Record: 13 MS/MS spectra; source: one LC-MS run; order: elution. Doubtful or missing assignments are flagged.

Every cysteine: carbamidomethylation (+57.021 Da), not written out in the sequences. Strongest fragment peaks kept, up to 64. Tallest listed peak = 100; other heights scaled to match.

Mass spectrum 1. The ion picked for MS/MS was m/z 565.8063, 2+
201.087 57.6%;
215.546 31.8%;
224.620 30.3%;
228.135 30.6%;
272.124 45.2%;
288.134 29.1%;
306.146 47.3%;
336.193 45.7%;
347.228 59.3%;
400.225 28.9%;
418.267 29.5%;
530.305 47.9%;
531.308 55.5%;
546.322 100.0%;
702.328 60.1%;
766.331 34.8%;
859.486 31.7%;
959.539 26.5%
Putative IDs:
- EAAEALGAAK[Lactyl]K - 0.65
- EAAEALGAAKK[Lactyl] - 0.10
Identified fragments under the best match: y2 347.228, y3 418.267, y5 546.322, y8 859.486, b2 201.087, b3 272.124

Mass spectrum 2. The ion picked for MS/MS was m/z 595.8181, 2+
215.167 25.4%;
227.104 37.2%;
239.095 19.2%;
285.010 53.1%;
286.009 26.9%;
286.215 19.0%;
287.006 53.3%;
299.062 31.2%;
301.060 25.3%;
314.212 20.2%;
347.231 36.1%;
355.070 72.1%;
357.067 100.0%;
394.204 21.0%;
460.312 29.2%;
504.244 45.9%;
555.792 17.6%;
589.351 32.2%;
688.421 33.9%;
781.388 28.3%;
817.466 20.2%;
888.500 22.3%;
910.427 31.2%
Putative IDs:
- GSGTAEVELK[Lactyl]K - 0.85
Identified fragments: y2 347.231, y3 460.312, y4 589.351, y5 688.421, y6 817.466, y7 888.500

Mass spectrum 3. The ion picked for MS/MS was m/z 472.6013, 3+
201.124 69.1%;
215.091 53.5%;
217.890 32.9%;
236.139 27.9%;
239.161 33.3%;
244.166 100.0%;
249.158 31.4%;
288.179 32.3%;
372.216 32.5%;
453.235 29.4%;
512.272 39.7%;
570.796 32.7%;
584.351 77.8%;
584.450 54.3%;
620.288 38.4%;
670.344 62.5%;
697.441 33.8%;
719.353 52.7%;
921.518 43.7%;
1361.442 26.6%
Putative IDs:
- RGGK[Lactyl]IIVGDATEK - 0.40
Identified fragments: y6 620.288, y7 719.353, b4²⁺ 236.139, b5 584.351, b6 697.441

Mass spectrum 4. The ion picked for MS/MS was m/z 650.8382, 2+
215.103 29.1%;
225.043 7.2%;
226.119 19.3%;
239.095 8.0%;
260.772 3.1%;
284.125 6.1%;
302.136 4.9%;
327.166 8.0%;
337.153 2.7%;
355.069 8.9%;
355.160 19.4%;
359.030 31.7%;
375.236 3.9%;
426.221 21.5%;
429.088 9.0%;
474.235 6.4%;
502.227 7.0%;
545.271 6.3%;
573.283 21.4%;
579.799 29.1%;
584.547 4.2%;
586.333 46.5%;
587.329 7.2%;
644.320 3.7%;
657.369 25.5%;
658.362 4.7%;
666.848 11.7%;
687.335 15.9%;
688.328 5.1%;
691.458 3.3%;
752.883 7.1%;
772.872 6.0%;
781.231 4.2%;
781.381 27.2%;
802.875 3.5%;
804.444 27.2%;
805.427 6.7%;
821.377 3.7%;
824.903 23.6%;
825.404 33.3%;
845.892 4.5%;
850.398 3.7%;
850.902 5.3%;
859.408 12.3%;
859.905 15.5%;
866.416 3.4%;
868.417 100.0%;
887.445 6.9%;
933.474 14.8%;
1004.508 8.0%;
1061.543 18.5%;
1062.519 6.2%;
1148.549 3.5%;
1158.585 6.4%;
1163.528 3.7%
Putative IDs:
- AAPGAEFAPNK[Lactyl]R - 0.75
Identified fragments: y2 375.236, y4 586.333, y5 657.369, y6 804.444, y7 933.474, y8 1004.508, y9 1061.543, y10 1158.585, y10²⁺ 579.799, int APG 226.119, int PGAE 355.160, int PGAEF 502.227

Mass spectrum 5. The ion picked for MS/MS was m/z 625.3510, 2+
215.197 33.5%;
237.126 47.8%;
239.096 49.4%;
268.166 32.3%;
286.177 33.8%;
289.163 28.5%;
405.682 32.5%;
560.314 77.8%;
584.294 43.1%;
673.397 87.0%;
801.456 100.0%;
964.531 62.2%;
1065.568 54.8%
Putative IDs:
- AITYQIAK[Lactyl]NR - 0.75
Identified fragments: y2 289.163, y4 560.314, y5 673.397, y6 801.456, y7 964.531, y8 1065.568, b3 286.177, b3-H2O 268.166

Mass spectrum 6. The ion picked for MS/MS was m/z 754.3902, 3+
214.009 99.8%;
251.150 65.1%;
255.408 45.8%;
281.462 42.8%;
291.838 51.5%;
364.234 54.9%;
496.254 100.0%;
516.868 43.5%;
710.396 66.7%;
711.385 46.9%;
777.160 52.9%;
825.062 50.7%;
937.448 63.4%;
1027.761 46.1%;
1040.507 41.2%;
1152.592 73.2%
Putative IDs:
- IHISQEDNVANK[Lactyl]QTLASYR isolated at M+2 - 0.40
Identified fragments: y4 496.254, y6 710.396, y9 1152.592, b2 251.150, b3 364.234, b8 937.448

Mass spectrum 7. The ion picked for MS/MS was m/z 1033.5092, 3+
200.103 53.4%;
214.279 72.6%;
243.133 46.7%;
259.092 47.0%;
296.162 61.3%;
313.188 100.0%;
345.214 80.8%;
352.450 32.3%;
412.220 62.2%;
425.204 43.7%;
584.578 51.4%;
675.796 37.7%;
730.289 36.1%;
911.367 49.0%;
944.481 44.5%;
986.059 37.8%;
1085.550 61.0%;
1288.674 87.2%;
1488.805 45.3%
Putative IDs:
- QAIEEEGGDPDNIELTVSTDTPNK[Lactyl]KPTK - 0.20
- QAIEEEGGDPDNIELTVSTDTPNKK[Lactyl]PTK - 0.15
Identified fragments under the best match: y3 345.214, y11 1288.674, y13 1488.805, b2 200.103, b3 313.188, b3-NH3 296.162, b4-NH3 425.204, b9-H2O 911.367, int IE 243.133, int EE 259.092, int PNK[Lactyl] 412.220

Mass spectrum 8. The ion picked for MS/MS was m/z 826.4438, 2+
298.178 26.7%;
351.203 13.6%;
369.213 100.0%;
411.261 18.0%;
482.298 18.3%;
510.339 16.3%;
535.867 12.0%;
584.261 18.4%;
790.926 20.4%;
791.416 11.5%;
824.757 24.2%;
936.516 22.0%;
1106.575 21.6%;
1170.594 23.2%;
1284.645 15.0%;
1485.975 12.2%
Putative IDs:
- APK[Lactyl]ISM[Oxidation]PDVDLHLK - 0.40
Identified fragments: y4 510.339, y8 936.516, y10 1170.594, y13²⁺ 790.926, b3 369.213, b4 482.298, b3-H2O 351.203, int PK[Lactyl] 298.178, int PK[Lactyl]I 411.261

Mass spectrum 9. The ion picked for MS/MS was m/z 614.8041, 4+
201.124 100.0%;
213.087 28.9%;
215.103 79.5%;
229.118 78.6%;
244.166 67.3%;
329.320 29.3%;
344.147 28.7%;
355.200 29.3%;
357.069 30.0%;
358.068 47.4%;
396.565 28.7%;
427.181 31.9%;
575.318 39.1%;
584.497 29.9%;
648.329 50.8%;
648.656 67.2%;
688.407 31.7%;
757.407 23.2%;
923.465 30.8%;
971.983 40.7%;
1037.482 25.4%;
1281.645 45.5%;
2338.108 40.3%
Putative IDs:
- VDIDAPDVDVHGPDWHLK[Lactyl]MPK - 0.35
Identified fragments: y2 244.166, y4 575.318, y5 688.407, y15²⁺ 923.465, y16²⁺ 971.983, y16³⁺ 648.329, b2 215.103, int DID 344.147, int PDVD 427.181

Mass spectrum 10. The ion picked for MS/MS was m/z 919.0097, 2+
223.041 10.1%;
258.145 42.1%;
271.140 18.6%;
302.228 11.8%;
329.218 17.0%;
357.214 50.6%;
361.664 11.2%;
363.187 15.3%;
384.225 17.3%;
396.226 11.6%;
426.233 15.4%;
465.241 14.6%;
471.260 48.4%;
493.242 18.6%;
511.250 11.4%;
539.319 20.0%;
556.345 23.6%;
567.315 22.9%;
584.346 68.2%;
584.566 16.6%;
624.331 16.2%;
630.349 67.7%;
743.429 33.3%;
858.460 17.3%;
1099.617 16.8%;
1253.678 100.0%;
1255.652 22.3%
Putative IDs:
- K[Lactyl]GVNLPGAAVDLPAVSEK - 0.75
Identified fragments: y3 363.187, y6 630.349, y7 743.429, y8 858.460, y11 1099.617, y13 1253.678, b2 258.145, b3 357.214, b4 471.260, b5 584.346, b5-NH3 567.315, a3 329.218, a5 556.345, int GVN 271.140, int GVNL 384.225, int PGAAV 396.226, int PGAAVD 511.250

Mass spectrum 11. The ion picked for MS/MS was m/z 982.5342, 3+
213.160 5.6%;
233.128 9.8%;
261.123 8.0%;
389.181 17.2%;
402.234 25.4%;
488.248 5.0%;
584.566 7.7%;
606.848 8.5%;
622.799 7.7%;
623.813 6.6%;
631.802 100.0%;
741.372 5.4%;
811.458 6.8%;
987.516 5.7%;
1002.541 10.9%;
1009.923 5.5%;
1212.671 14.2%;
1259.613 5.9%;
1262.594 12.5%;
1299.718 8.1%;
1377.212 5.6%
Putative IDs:
- ASKPLPPAPAPDEYLVSPITGEK[Lactyl]IPASK - 0.35
Identified fragments: y4 402.234, y9 1002.541, y11 1212.671, y11²⁺ 606.848, y12 1299.718

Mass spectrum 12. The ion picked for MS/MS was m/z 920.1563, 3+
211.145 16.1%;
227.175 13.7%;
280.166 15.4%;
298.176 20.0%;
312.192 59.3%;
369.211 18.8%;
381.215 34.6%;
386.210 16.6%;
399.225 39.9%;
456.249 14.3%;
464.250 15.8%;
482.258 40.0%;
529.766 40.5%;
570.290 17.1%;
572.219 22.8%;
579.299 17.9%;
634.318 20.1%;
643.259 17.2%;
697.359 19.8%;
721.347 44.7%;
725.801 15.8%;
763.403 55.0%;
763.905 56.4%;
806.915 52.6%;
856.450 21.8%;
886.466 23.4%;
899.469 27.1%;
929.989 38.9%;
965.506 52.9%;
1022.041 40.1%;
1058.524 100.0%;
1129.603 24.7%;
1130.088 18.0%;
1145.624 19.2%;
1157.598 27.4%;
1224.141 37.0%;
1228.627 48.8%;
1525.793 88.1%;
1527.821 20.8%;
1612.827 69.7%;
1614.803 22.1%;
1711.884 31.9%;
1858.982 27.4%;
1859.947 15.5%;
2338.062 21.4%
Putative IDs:
- TPLSTGGTLAFVSPSLAVHK[Lactyl]SSSAVDR isolated at M+1 - 0.90
Identified fragments: y6 634.318, y7 721.347, y9 1058.524, y9²⁺ 529.766, y10 1157.598, y10²⁺ 579.299, y11 1228.627, y14 1525.793, y14²⁺ 763.403, y15 1612.827, y15²⁺ 806.915, y16 1711.884, y16²⁺ 856.450, y17 1858.982, y17²⁺ 929.989, y18²⁺ 965.506, y19²⁺ 1022.041, y22²⁺ 1129.603, b3 312.192, b4 399.225, b10 899.469, b12 1145.624, y10-H2O²⁺ 570.290, b4-H2O 381.215, b5-H2O 482.258, b8-H2O 697.359, int PL 211.145, int PLS-H2O 280.166, int PLS 298.176, int PSLA 369.211, y14²⁺ 13C 763.905

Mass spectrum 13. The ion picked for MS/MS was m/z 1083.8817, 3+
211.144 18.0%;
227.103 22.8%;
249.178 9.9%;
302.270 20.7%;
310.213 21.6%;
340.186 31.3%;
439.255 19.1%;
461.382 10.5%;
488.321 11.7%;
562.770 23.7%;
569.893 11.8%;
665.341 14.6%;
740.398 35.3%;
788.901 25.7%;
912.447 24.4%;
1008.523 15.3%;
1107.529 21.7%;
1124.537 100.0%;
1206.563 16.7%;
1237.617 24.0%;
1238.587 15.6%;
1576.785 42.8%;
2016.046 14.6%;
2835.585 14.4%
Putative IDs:
- YASICQQNGIVPIVEPEILPDGDHDLK[Lactyl]R isolated at M+1 - 0.25
- YASICQQN[Deamidated]GIVPIVEPEILPDGDHDLK[Lactyl]R - 0.10
Identified fragments under the best match: y3 488.321, y5 740.398, y7 912.447, y9 1124.537, y9²⁺ 562.770, y10 1237.617, y13 1576.785, y13²⁺ 788.901, int PI 211.144, int EP 227.103, int IVP 310.213, int PEI 340.186, int PIVE 439.255

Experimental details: The sample was sourced from Homo sapiens. Experimental condition: strain: HepG2; material: cells; health: hepatoblastoma; genotype: SIRT1 knockout; extract: lysine lactylation peptide enrichment (pan anti-Kla). For digestion, trypsin was used. Mass spectrometer: Q Exactive HF. Fragmentation method: HCD.